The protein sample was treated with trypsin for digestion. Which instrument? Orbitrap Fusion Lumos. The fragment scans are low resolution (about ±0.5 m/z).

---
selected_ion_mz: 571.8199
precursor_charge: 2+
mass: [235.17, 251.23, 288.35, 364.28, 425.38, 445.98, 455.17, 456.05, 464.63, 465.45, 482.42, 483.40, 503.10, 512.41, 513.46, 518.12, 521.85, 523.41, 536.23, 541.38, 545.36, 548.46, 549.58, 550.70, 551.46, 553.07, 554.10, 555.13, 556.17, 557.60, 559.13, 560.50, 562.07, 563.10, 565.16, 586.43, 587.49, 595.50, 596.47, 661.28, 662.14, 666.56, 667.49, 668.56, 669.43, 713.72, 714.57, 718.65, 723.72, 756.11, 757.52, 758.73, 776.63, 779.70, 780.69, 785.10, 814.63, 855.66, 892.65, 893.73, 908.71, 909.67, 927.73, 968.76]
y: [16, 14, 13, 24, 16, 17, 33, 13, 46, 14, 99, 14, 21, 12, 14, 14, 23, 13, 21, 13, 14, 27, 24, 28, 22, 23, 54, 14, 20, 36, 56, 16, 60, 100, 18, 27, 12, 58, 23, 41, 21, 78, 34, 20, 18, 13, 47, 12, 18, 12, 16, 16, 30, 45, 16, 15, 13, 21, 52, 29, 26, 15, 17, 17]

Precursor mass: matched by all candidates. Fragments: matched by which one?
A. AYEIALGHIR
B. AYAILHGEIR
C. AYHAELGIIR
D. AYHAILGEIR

A: AYEIALGHIR. How many b and y ions match? 16 for A, 8 for B, 7 for C and 10 for D.

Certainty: 99%
Assigned peaks:
288.35,y2
425.38,y3
482.42,y4
595.50,y5
666.56,y6
779.70,y7
908.71,y8
455.17,y8^2
235.17,b2
364.28,b3
548.46,b5
718.65,b7
855.66,b8
968.76,b9
563.10,precursor-18^2
483.40,y4 13C
596.47,y5 13C
667.49,y6 13C
780.69,y7 13C
909.67,y8 13C